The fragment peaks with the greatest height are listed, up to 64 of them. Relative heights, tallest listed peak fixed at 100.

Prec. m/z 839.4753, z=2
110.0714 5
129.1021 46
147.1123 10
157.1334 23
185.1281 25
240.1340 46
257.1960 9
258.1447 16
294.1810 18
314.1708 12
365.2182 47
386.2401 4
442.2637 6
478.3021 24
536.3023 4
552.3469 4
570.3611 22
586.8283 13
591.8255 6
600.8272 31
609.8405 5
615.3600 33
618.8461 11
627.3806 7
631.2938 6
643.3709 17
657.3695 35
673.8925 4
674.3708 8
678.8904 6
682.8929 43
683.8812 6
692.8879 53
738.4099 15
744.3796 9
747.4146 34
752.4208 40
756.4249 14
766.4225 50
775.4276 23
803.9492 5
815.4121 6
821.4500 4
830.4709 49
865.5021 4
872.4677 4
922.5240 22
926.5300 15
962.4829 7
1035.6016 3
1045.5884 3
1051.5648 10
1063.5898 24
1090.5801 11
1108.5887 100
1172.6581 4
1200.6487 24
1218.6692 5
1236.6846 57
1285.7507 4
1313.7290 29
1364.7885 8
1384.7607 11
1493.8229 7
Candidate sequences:
#1 AIEKKGEGIHHIAFK, probability 99%
Modified residues: none | Calculated monoisotopic mass: 1676.9362 Da | Precursor mass error: -0.1 ppm | Share of listed intensity explained: 90% | Backbone bonds with an ion: 14 of 14 | From protein: Methylmalonyl-CoA epimerase (Amuc_0200, B2UM95) | Protein positions: 68-82 | Species: Akkermansia muciniphila | Residues whose order the peaks leave open: none
Fragment annotation:
110.0714 5 imm(H)
129.1021 46 y1-H2O
147.1123 10 y1
157.1334 23 a2
185.1281 25 b2
240.1340 46 internal EK-H2O
257.1960 9 internal KK
258.1447 16 internal EK
294.1810 18 y2
314.1708 12 b3
365.2182 47 y3
386.2401 4 internal EKK
442.2637 6 b4
478.3021 24 y4
536.3023 4 unassigned
552.3469 4 b5-H2O
570.3611 22 b5
586.8283 13 unassigned
591.8255 6 b11-H2O²⁺
600.8272 31 b11²⁺
609.8405 5 y11-H2O²⁺
615.3600 33 y5
618.8461 11 y11²⁺
627.3806 7 b6
631.2938 6 unassigned
643.3709 17 unassigned
657.3695 35 b12²⁺
673.8925 4 y12-H2O²⁺
674.3708 8 unassigned
678.8904 6 unassigned
682.8929 43 y12²⁺
683.8812 6 b13-H2O²⁺
692.8879 53 b13²⁺
738.4099 15 b7-H2O
744.3796 9 unassigned
747.4146 34 y13²⁺
752.4208 40 y6
756.4249 14 b7
766.4225 50 b14²⁺
775.4276 23 unassigned
803.9492 5 y14²⁺
815.4121 6 unassigned
821.4500 4 unassigned
830.4709 49 prec-H2O²⁺
865.5021 4 y7
872.4677 4 unassigned
922.5240 22 y8
926.5300 15 b9
962.4829 7 unassigned
1035.6016 3 unassigned
1045.5884 3 unassigned
1051.5648 10 y9
1063.5898 24 b10
1090.5801 11 y10-H2O
1108.5887 100 y10
1172.6581 4 a11
1200.6487 24 b11
1218.6692 5 y11-H2O
1236.6846 57 y11
1285.7507 4 unassigned
1313.7290 29 b12
1364.7885 8 y12
1384.7607 11 b13
1493.8229 7 y13

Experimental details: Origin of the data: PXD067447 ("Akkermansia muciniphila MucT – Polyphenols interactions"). Sample source (organism): Akkermansia muciniphila ATCC BAA-835. The sample: strain: MucT (ATCC BAA-835); material: cells; medium: basal medium; treatment: vehicle control; time: 21 h. The peptides come from proteins digested with trypsin. Peptides were fragmented with HCD and the spectra were recorded on Orbitrap Exploris 480.